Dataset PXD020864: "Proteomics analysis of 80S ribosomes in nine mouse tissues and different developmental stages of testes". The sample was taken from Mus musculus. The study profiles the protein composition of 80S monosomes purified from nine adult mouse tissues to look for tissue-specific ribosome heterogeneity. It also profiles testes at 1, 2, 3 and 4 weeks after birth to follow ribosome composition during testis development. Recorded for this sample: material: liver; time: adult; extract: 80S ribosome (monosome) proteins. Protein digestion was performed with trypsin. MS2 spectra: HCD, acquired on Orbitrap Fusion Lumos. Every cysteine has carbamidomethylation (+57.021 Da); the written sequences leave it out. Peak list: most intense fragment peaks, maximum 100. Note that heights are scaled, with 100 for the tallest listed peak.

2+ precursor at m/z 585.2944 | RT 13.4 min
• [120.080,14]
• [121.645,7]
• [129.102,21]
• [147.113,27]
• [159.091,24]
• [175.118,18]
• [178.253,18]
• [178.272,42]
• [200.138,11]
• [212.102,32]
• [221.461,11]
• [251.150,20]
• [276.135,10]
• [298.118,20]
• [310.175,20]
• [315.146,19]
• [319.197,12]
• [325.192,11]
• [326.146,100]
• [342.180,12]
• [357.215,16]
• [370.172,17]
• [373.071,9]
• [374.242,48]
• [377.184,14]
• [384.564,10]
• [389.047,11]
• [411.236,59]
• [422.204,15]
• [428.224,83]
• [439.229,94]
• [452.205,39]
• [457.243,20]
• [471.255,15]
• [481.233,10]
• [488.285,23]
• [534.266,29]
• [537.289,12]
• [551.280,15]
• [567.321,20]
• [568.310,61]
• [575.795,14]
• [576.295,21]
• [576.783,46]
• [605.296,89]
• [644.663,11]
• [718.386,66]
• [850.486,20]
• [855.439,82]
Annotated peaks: 175.12 -> y1, 534.27 -> y6, 605.30 -> y7, 718.39 -> y8, 855.44 -> y9, 428.22 -> y9^2, 315.15 -> b2, 452.21 -> b3, 298.12 -> b2-17, 576.30 -> p-18^2, 576.78 -> p-17^2, 159.09 -> immonium W
Top candidate: WQHLASGGSAR (almost certain, 99%)
Explained intensity: 38% | Organism: Mus musculus | Precursor neutral mass: 1168.574 Da | Order not shown by the fragments: W1-Q2, S6-A10